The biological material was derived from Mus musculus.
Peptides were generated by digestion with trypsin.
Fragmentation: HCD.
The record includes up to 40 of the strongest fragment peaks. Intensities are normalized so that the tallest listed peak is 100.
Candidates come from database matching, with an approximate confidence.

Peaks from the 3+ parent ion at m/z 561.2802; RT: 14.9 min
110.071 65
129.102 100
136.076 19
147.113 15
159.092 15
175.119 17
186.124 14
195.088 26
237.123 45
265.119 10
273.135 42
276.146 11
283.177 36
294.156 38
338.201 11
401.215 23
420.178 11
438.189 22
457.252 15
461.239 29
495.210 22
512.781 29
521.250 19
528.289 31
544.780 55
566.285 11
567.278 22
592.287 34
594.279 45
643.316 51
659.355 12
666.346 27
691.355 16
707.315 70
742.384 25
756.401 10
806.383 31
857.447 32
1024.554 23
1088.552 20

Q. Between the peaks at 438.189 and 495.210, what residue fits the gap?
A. Spacing 57.021 -> glycine (G), residue mass 57.021.

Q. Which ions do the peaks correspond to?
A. 175.119 -> y1, 521.250 -> y5, 592.287 -> y6, 707.315 -> y7, 806.383 -> y8, 1088.552 -> y11, 544.780 -> y11(2+), 691.355 -> y14(2+), 461.239 -> y14(3+), 438.189 -> b3, 495.210 -> b4, 594.279 -> b5, 457.252 -> y5-64, 528.289 -> y6-64, 643.316 -> y7-64, 742.384 -> y8-64, 1024.554 -> y11-64, 512.781 -> y11-64(2+), 659.355 -> y14-64(2+), 420.178 -> b3-18, 273.135 -> a2, 566.285 -> a5, 186.124 -> int GK, 195.088 -> int HG, 283.177 -> int PGK, 294.156 -> int HGV, 110.071 -> immonium H, 159.092 -> immonium W

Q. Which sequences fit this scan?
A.
* NWHGVPGKVDAAM[+15.9949]AGR (near certain)